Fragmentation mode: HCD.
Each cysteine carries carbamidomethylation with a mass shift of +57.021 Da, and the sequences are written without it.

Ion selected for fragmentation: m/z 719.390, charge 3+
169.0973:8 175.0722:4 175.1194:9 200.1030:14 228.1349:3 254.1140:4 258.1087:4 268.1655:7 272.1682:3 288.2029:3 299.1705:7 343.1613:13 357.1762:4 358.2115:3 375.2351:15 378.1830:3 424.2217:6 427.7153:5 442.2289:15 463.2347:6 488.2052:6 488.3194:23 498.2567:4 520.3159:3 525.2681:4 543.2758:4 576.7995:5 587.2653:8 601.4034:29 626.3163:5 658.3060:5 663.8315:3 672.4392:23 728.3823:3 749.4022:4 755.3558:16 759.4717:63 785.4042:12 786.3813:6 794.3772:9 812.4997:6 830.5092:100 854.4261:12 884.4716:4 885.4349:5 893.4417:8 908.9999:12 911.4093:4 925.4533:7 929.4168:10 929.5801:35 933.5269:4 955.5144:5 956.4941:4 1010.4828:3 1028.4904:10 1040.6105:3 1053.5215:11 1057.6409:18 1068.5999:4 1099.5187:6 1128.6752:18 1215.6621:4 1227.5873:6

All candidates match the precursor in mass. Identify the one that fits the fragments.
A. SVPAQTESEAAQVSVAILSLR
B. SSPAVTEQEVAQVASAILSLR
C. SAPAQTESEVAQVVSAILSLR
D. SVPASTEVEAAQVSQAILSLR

Option B, SSPAVTEQEVAQVASAILSLR. Totals of matched b and y ions: 7 for A, 19 for B, 7 for C and 8 for D.

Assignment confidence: 99%
Assignments:
169.10	int. PA
175.07	b2
175.12	y1
200.10	int. AQ
228.13	int. QV
254.11	b3-H2O
258.11	int. EQ
268.17	int. PAV
288.20	y2
299.17	int. VAQ
343.16	b4
357.18	int. QEV
358.21	y3-NH3
375.24	y3
424.22	b5-H2O
442.23	b5
488.32	y4
498.26	int. PAVTE
520.32	y10-H2O²⁺
525.27	b6-H2O
543.28	b6
601.40	y5
626.32	int. PAVTEQ
672.44	y6
759.47	y7
812.50	y8-H2O
830.51	y8
911.41	b9-H2O
929.42	b9
929.58	y9
1010.48	b10-H2O
1028.49	b10
1040.61	y10-NH3
1057.64	y10
1099.52	b11
1128.68	y11
1227.59	b12